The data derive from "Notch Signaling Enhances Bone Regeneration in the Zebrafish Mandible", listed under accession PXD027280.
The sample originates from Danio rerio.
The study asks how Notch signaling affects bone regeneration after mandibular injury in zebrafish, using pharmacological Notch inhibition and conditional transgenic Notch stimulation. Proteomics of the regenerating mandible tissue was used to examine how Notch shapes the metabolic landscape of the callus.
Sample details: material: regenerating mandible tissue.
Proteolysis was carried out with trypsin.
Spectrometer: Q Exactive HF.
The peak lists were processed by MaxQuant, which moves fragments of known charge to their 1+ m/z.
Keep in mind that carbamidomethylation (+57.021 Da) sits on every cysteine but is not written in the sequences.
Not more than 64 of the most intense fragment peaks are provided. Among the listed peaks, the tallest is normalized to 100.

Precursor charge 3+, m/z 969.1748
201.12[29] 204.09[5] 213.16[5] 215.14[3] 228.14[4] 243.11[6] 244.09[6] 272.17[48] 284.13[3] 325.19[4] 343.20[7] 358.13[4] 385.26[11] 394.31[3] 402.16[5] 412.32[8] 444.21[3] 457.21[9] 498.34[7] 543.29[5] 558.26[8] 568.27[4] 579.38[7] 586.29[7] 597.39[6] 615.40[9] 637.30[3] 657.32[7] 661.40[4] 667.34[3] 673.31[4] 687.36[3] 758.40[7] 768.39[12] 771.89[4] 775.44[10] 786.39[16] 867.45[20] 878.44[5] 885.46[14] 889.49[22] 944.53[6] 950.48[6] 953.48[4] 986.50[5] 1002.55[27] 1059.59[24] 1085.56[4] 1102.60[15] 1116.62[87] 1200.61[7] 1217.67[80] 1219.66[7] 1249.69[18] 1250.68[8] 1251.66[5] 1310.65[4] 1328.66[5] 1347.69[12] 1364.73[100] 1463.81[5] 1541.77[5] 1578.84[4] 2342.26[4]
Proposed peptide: SIAAGGTDIVTVDGANVFTGGLNNYLLRP
P(correct): 0.99
PTMs: none
Theoretical neutral mass: 2904.4981 Da
Precursor mass error: +1.5 ppm
Share of listed intensity explained: 73%
Cleavages seen: 19 of 28
Source protein: Serotransferrin (tfa, B8JL43)
Residues: 62-90
Protein's organism: Danio rerio
Peptide ends: one end was not made by the enzyme
Residues the ladder does not order: S1-I2, G5-D8, V12-D13, G14-A15, G21-L22, R28-P29
Ions assigned: 201.12 (b2), 213.16 (internal IV), 228.14 (internal LN), 243.11 (internal GAN), 244.09 (internal DGA), 272.17 (y2), 325.19 (b4-H2O), 343.20 (b4), 358.13 (internal DGAN), 385.26 (y3), 498.34 (y4), 661.40 (y5), 673.31 (b8), 758.40 (a9), 768.39 (b9-H2O), 775.44 (y6), 786.39 (b9), 867.45 (b10-H2O), 885.46 (b10), 889.49 (y7), 986.50 (b11), 1059.59 (y9), 1116.62 (y10), 1200.61 (b13), 1217.67 (y11), 1310.65 (b15-H2O), 1328.66 (b15), 1347.69 (y12-NH3), 1364.73 (y12), 1463.81 (y13), 1541.77 (b17)